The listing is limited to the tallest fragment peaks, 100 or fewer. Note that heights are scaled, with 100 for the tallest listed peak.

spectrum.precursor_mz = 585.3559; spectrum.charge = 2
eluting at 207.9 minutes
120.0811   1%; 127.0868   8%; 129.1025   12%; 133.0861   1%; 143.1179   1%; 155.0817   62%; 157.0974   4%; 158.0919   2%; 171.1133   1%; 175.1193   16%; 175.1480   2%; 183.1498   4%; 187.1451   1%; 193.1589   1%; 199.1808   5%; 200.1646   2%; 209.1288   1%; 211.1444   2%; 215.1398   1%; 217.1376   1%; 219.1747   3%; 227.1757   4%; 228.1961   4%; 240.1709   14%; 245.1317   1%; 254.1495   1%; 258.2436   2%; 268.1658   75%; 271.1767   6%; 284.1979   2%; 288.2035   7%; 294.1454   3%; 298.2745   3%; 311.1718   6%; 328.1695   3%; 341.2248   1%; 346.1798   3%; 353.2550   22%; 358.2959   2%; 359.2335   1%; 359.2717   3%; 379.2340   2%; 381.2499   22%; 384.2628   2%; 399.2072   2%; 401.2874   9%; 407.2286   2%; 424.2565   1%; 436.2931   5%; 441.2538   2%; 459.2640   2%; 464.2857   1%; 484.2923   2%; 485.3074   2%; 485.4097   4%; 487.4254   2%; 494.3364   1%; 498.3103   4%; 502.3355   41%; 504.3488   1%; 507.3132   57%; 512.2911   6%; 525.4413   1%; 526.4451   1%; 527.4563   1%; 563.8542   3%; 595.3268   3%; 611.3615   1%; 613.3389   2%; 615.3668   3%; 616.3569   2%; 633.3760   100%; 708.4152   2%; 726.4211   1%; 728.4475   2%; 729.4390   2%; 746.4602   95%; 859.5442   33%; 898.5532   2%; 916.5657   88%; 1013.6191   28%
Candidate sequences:
- [+43.0058]-LPGLLMTIIR (confidence 0.99)
Modifications: carbamylation on the N-terminus
Molecular formula: C53H96N14O13S
Error: -2.5 ppm
Share of listed intensity explained: 86%
Bonds covered: 9 of 9
Protein match: Coatomer subunit beta (COPB1, P53618)
Organism: Homo sapiens
Observed mass: 1168.697 Da
Order taken from the database: none
What each peak is: y1 (175.12), y2 (288.20), y3 (401.29), y4 (502.34), y5 (633.38), y6 (746.46), y7 (859.54), y8 (916.57), y9 (1013.62), y9++ (507.31), b1 (157.10), b2 (254.15), b3 (311.17), b4 (424.26), y1-NH3 (158.09), y2-NH3 (271.18), y3-NH3 (384.26), y4-NH3 (485.31), y5-H2O (615.37), y6-H2O (728.45), y6-NH3 (729.44), y8-H2O (898.55), y9-H2O++ (498.31), a1 (129.10), internal-PG-CO (127.09), internal-GL-CO (143.12), internal-PG (155.08), internal-GL (171.11), internal-TI-CO (187.15), internal-LL-CO (199.18), internal-TI (215.14), internal-LM-CO (217.14), internal-LL (227.18), internal-LM (245.13), internal-PGL (268.17), internal-GLL (284.20), internal-LMT-H2O (328.17), internal-LMT (346.18), internal-PGLL (381.25), internal-LLMT (459.26), internal-PGLLM (512.29), internal-PGLLMT (613.34)

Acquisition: The sample was obtained from Homo sapiens. Recorded for this sample: run type: fraction series; strain: HEK293; material: cells; dose: 250 µg peptide; fraction: 05. The proteins had been digested by trypsin. Note that fragmentation was by HCD.